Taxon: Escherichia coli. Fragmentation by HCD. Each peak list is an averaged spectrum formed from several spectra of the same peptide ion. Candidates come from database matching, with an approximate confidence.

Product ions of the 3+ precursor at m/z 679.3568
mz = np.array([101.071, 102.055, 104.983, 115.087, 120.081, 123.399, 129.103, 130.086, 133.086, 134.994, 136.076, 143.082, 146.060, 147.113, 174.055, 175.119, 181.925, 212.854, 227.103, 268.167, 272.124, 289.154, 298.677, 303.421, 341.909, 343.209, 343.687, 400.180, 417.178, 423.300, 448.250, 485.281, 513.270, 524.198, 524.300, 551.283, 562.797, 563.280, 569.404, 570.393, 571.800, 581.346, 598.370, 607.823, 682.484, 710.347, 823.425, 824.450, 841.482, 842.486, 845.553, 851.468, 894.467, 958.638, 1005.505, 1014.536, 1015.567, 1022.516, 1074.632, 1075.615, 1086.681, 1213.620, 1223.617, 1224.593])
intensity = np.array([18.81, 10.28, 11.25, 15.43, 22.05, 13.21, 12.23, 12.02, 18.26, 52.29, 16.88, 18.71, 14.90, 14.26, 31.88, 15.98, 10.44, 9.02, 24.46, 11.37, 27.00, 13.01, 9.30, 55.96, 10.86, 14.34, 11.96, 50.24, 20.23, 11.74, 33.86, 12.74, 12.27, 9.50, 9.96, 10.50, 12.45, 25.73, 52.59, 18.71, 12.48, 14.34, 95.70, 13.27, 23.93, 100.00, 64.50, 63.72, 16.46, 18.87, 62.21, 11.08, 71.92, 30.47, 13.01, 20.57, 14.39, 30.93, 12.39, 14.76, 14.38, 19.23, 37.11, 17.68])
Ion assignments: 101.071 a1, 102.055 imm(E), 120.081 imm(F), 143.082 b2++, 175.119 y1, 227.103 internal-PE, 343.209 y3-H2O, 417.178 internal-PEW[Trp->Kynurenin], 448.250 y4, 485.281 b4, 562.797 b9-H2O++, 563.280 y5, 571.800 b9++, 581.346 b5-NH3, 598.370 b5, 710.347 y6, 823.425 y7, 824.450 b7, 894.467 y8, 1005.505 y9-NH3, 1014.536 b8, 1022.516 y9, 1213.620 b10
First choice: QRLSLPEW[Trp->Kynurenin]QAIFDSVSR - secure
Molecular formula: C90H142N26O28
Share of listed intensity explained: 47%
Residues whose order the peaks leave open: Q1-R2, L3-S4, P6-E7, S14-S16